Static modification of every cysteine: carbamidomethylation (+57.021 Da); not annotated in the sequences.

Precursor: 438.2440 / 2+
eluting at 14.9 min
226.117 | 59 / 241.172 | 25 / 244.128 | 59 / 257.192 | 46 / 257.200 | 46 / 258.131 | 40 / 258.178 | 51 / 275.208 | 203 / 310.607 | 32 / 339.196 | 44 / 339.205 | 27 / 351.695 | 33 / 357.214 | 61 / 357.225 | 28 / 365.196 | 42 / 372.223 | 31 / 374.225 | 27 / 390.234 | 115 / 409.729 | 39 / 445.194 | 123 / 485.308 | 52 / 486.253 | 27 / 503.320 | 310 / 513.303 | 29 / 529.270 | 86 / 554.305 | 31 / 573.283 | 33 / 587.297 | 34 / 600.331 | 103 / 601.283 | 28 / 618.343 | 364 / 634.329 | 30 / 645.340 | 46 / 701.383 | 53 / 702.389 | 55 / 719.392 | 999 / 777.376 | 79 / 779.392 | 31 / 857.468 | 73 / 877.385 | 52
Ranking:
  GVTDLDKK, secure
Chemical formula: C37H66N10O14
Calculated mass: 874.4760 Da
Precursor mass error: -2.9 ppm
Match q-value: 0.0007
Protein: Fructose-1,6-bisphosphatase (glpX, A0A0H3C840)
Residues: 253-260
Observed mass: 874.473 Da
Termini: one end was not made by the enzyme
Order taken from the database: none
Ions assigned:
226.117 | 59 "?" / 241.172 | 25 "?" / 244.128 | 59 "DK internal" / 257.192 | 46 "?" / 257.200 | 46 "?" / 258.131 | 40 "?" / 258.178 | 51 "y2-NH3" / 275.208 | 203 "y2" / 310.607 | 32 "?" / 339.196 | 44 "?" / 339.205 | 27 "?" / 351.695 | 33 "?" / 357.214 | 61 "LDK internal" / 357.225 | 28 "?" / 365.196 | 42 "b7^2+" / 372.223 | 31 "y3-H2O" / 374.225 | 27 "?" / 390.234 | 115 "y3" / 409.729 | 39 "y7^2+" / 445.194 | 123 "TDLD internal" / 485.308 | 52 "y4-H2O" / 486.253 | 27 "b5" / 503.320 | 310 "y4" / 513.303 | 29 "?" / 529.270 | 86 "?" / 554.305 | 31 "?" / 573.283 | 33 "a6" / 587.297 | 34 "?" / 600.331 | 103 "y5-H2O" / 601.283 | 28 "b6" / 618.343 | 364 "y5" / 634.329 | 30 "?" / 645.340 | 46 "?" / 701.383 | 53 "y6-H2O" / 702.389 | 55 "?" / 719.392 | 999 "y6" / 777.376 | 79 "?" / 779.392 | 31 "?" / 857.468 | 73 "?" / 877.385 | 52 "?"

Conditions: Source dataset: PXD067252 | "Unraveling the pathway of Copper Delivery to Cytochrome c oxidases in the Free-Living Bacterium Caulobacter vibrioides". Taxon: Caulobacter vibrioides NA1000. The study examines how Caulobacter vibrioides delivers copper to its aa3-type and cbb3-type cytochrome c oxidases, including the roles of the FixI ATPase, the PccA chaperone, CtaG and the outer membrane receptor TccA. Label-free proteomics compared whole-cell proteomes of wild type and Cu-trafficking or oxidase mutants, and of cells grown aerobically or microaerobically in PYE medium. The sample: strain: NA1000; material: whole cells. Protease: trypsin. Analysis was carried out on timsTOF Pro.